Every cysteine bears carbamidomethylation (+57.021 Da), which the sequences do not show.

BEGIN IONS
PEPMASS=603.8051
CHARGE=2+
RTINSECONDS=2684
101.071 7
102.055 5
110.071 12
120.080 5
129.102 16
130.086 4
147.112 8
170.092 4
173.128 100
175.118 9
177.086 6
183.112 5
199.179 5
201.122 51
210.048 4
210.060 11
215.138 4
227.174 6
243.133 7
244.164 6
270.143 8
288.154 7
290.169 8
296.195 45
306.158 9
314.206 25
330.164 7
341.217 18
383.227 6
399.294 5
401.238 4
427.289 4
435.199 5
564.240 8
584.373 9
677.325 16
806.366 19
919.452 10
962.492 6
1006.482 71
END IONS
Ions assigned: imm. E (102.055); a2 (173.128); y1 (175.118); b2-H2O (183.112); b2 (201.122); int(LE-CO) (215.138); int(LE) (243.133); b3-H2O (270.143); b3 (288.154); y2 (306.158); y5-H2O²⁺ (330.164); b4-H2O (383.227); b4 (401.238); y3 (435.199); y4 (564.240); y5 (677.325); y6 (806.366); y7 (919.452); y8 (1006.482)
Putative peptide: TVSLEIEEMR
P(correct): 0.99
Modified residues: none; Chemical formula: C50H87N13O19S; Monoisotopic mass: 1205.5962 Da; Share of listed intensity explained: 62%; Bond coverage: 8 of 9

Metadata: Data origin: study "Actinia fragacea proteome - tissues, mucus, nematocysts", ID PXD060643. Origin (species): Actinia fragacea. Experimental condition: extract: SDT buffer protein extract, trypsin digest. The protease here was trypsin. Analysis was carried out on Q Exactive HF.